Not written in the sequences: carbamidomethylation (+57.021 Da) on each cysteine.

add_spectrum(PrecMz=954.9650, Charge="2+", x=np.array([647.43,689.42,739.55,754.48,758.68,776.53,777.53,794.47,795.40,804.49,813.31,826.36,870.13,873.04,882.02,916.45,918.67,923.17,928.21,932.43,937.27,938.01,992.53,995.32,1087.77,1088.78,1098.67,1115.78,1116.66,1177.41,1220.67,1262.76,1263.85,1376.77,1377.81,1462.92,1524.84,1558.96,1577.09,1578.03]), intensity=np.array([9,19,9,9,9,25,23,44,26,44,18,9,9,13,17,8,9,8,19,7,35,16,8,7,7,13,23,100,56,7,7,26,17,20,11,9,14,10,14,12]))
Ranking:
  [+42.0106]-EITFNFPTIDKLDGQE, probability 70%
Neutral mass: 1907.915 Da
Annotated peaks: 689.42 = y6 | 804.49 = y7 | 1115.78 = y10 | 1262.76 = y11 | 1376.77 = y12 | 813.31 = y14++ | 647.43 = b5 | 794.47 = b6 | 992.53 = b8 | 1220.67 = b10 | 1098.67 = y10-NH3 | 776.53 = b6-H2O | 1087.77 = b9-H2O | 1558.96 = b13-H2O | 795.40 = b6 13C | 1116.66 = y10 13C | 1263.85 = y11 13C | 1377.81 = y12 13C

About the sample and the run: The sample comes from Arabidopsis thaliana. Digestion was done with trypsin. Measurements were performed with LTQ Orbitrap Velos as the instrument. Expect fragment mass errors of up to 0.5 m/z.